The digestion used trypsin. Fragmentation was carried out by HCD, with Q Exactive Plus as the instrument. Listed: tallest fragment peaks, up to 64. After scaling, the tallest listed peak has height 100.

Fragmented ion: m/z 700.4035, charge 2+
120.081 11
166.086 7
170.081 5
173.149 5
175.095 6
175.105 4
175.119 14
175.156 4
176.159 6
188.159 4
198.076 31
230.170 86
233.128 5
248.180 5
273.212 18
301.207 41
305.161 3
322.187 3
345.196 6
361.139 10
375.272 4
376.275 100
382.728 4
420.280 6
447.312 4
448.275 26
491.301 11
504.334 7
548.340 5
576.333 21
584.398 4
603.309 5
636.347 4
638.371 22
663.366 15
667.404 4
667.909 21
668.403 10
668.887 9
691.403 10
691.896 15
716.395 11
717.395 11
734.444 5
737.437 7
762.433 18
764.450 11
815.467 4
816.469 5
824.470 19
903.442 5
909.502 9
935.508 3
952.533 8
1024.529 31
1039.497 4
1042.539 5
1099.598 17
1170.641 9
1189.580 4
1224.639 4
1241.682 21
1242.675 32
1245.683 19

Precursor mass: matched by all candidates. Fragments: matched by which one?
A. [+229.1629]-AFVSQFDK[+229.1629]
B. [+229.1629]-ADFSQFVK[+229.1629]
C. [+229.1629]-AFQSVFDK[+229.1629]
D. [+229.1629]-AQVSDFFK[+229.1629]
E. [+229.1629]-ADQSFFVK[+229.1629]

C; [+229.1629]-AFQSVFDK[+229.1629]. How many b and y ions does each candidate match? 10 for A, 4 for B, 14 for C, 4 for D and 4 for E.

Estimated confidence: confident
Peak labels: 120.081 = immonium F, 230.170 = tag ion, 273.212 = a1, 301.207 = b1, 376.275 = y1, 420.280 = a2, 448.275 = b2, 491.301 = y2, 548.340 = a3, 576.333 = b3, 638.371 = y3, 663.366 = b4, 691.403 = prec-H2O(2+), 737.437 = y4, 762.433 = b5, 824.470 = y5, 909.502 = b6, 935.508 = y6-NH3, 952.533 = y6, 1024.529 = b7, 1099.598 = y7